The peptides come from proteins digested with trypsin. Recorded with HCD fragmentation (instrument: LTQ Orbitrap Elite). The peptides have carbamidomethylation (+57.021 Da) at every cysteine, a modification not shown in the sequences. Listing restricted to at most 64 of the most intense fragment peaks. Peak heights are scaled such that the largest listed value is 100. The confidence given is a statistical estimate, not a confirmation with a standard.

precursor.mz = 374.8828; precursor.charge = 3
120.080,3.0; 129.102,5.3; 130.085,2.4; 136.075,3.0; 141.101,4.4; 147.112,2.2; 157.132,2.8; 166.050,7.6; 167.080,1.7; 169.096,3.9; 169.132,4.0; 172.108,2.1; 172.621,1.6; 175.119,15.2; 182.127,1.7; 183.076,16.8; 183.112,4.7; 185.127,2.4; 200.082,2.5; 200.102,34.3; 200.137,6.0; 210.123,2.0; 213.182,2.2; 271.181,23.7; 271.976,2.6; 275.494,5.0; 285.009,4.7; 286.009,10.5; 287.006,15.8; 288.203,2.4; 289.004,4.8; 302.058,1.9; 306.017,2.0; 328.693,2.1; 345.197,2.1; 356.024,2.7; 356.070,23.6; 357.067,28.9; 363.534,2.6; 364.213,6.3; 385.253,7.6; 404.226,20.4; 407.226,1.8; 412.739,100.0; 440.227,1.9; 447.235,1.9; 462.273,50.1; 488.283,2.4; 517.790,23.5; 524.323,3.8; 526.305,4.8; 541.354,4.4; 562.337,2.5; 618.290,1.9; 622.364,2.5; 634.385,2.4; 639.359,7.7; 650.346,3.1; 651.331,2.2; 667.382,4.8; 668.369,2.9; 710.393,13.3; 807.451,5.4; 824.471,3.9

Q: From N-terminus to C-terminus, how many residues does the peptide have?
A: The peptide is 10 residues long.

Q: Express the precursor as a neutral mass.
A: 1121.627 Da, from (m/z − 1.00728) × 3.

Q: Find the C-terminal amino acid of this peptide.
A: R (arginine).

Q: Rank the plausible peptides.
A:
- AQVPADRPLR (99%)

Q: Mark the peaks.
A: 141.101 (int PA-CO) | 169.096 (int PA) | 172.108 (a2) | 175.119 (y1) | 183.076 (b2-NH3) | 200.102 (b2) | 271.181 (y4²⁺) | 275.494 (y7³⁺) | 288.203 (y2) | 328.693 (y5²⁺) | 364.213 (y6²⁺) | 385.253 (y3) | 404.226 (y7-NH3²⁺) | 412.739 (y7²⁺) | 440.227 (int PADR) | 462.273 (y8²⁺) | 517.790 (y9-NH3²⁺) | 524.323 (y4-NH3) | 526.305 (y9²⁺) | 541.354 (y4) | 639.359 (y5-NH3) | 710.393 (y6-NH3) | 807.451 (y7-NH3) | 824.471 (y7)